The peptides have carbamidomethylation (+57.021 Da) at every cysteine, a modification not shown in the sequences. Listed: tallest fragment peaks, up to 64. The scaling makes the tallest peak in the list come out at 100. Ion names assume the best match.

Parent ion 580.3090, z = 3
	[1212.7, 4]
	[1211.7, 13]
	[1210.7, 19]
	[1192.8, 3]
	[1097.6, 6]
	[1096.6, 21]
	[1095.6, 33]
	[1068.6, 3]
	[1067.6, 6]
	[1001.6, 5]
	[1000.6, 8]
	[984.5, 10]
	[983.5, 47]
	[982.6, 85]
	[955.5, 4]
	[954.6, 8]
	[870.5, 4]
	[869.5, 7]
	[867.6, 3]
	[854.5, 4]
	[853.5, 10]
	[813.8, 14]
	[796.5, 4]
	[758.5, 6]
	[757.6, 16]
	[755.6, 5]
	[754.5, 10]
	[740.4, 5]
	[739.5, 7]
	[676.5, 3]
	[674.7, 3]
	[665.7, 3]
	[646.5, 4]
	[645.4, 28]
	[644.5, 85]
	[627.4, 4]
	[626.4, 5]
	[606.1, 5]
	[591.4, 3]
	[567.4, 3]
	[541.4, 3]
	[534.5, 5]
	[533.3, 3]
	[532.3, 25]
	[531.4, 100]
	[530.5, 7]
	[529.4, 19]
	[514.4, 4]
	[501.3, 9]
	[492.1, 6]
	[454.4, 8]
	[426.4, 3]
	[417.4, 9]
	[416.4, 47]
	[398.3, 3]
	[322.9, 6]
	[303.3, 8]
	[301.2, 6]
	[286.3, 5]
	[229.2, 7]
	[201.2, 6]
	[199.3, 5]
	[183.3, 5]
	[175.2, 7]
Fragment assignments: 175.2 -> y1, 201.2 -> a2, 229.2 -> b2, 286.3 -> y2-17, 303.3 -> y2, 322.9 -> y5(2+), 398.3 -> y3-18, 416.4 -> y3, 417.4 -> y3 M+1, 514.4 -> y4-17, 529.4 -> b4, 530.5 -> b4 M+1, 531.4 -> y4, 532.3 -> y4 M+1, 606.1 -> y11(2+), 644.5 -> y5, 645.4 -> y5 M+1, 674.7 -> y12(2+), 739.5 -> b6, 757.6 -> y6, 758.5 -> y6 M+1, 796.5 -> b7, 813.8 -> y14(2+), 853.5 -> b8, 854.5 -> b8 M+1, 982.6 -> b9, 983.5 -> b9 M+1, 1000.6 -> y9, 1001.6 -> y9 M+1, 1095.6 -> b10, 1096.6 -> b10 M+1, 1192.8 -> y11-18, 1210.7 -> y11, 1211.7 -> y11 M+1
Sequence: IDYHPIGGEIIDLQR
Match confidence: 99%
Modifications: none; Chemical formula: C78H123N21O24; Theoretical neutral mass: 1737.9050 Da; Error: +0.1 ppm; Explained intensity: 81%; Bonds covered: 13 of 14; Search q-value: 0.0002; Neutral mass: 1737.905 Da; Residues the ladder does not order: P5-I6

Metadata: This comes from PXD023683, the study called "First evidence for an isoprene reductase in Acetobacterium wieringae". Experimental condition: organism: enrichment culture (Acetobacterium wieringae and Comamonas sp.); material: cells; medium: H2/bicarbonate minimal medium; treatment: isoprene; time: 10 days. Cleavage enzyme: trypsin. Which instrument and fragmentation? Orbitrap Fusion Lumos and HCD. MS2 resolution: low (0.5 m/z tolerance).